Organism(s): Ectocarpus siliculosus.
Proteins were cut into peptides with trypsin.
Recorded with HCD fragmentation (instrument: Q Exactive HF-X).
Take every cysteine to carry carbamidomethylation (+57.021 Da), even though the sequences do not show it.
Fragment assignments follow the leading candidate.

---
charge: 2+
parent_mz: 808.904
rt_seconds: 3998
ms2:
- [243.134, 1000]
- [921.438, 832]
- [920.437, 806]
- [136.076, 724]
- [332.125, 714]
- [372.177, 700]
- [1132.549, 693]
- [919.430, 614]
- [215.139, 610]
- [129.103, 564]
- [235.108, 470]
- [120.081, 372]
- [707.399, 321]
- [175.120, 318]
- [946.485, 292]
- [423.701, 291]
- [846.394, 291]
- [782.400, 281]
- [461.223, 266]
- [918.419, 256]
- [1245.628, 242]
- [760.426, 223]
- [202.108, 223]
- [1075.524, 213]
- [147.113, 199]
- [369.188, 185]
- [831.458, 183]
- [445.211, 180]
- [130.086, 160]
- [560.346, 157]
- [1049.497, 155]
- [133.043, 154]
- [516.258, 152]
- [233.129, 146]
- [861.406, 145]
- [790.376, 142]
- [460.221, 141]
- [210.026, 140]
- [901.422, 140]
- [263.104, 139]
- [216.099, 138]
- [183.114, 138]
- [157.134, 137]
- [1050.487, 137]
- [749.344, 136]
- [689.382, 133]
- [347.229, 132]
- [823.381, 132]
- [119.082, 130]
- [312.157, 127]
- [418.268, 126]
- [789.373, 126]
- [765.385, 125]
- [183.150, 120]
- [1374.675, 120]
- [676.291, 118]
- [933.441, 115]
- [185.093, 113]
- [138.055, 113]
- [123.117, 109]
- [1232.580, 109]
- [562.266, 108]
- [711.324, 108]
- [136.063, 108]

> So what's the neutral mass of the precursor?
In daltons, 1615.793, from (m/z − 1.00728) × 2.

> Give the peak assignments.
147.11 = y1; 347.23 = y3; 418.27 = y4; 560.35 = y6; 689.38 = y7; 760.43 = y8; 831.46 = y9; 946.49 = y10; 1075.52 = y11; 1132.55 = y12; 1245.63 = y13; 1374.68 = y14; 243.13 = b2; 372.18 = b3; 129.10 = y1-H2O; 130.09 = y1-NH3; 215.14 = a2

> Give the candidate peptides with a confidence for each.
- LEELGEDAAEAAASLK, 99%

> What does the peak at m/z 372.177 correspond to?
At m/z 372.177: b3, corresponding to the first 3 residues (LEE), charge 1+.

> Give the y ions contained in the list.
y1, y3, y4, y6, y7, y8, y9, y10, y11, y12, y13 and y14.

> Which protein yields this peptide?
Uncharacterized protein (Esi_0211_0025, D7FR78), residues 172 to 187.

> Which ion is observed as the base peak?
The ion b2 accounts for m/z 243.134: the first 2 residues (LE), charge 1+.